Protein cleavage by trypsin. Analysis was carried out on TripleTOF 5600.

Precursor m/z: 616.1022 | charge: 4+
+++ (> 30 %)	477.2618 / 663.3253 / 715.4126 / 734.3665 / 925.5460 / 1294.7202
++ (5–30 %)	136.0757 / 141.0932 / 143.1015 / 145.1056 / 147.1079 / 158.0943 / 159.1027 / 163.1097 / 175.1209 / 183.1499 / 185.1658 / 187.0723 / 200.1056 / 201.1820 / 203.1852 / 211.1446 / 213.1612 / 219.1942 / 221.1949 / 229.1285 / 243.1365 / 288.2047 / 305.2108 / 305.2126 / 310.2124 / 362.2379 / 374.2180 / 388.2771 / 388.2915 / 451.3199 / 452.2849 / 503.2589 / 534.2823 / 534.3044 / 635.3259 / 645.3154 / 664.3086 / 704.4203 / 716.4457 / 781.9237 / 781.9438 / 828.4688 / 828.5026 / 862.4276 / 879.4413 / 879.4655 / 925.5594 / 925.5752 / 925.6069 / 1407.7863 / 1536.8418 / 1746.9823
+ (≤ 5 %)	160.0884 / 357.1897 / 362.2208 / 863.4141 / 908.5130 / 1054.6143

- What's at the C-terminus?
  R, that is, arginine.

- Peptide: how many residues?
  Residue count: 17.

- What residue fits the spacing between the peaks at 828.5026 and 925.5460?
  Subtraction gives 97.0434, which matches the residue mass of proline (P) (97.0528).

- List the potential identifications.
  (itraq8)-GDGEAQK(itraq8)LEPLVIEQAR
Certainty: 99%
Other contenders: none

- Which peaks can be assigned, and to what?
  925.5460 y8; 663.3253 b4; 1294.7202 b7; 715.4126 y6; 477.2618 b2; 734.3665 b5; 1536.8418 b9; 503.2589 y4; 211.1446 internal PL; 183.1499 internal PL-CO; 175.1209 y1; 374.2180 y3; 534.2823 b3; 310.2124 internal PLV; 828.5026 y7; 1407.7863 b8; 862.4276 b6; 243.1365 internal LE; 185.1658 internal LV-CO; 362.2379 b1; 305.2126 intact tag; 158.0943 y1-NH3; 704.4203 b8++; 1746.9823 b11; 200.1056 internal AQ; 645.3154 b4-H2O; 213.1612 internal LV; 187.0723 internal GE; 229.1285 y2-NH3; 908.5130 y8-NH3; 357.1897 y3-NH3

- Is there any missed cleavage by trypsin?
  The missed-cleavage count is 1, with no cut after K7.

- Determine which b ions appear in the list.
  b1, b2, b3, b4, b5, b6, b7, b8, b9 and b11.

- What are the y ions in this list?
  y1, y3, y4, y6, y7 and y8.